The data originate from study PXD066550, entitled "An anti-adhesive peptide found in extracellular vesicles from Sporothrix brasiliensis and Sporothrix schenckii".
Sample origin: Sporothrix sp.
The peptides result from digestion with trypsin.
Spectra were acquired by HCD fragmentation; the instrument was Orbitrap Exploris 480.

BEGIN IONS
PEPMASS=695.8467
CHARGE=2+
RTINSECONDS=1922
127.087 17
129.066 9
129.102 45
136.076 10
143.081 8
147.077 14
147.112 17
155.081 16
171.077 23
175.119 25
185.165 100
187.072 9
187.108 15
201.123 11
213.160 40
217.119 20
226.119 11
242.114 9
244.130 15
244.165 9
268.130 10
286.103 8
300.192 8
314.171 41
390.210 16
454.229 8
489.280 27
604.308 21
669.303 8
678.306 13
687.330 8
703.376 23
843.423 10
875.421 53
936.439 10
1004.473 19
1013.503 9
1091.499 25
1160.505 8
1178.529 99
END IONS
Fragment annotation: -
Top candidate: no confident match
Neutral mass: 1389.679 Da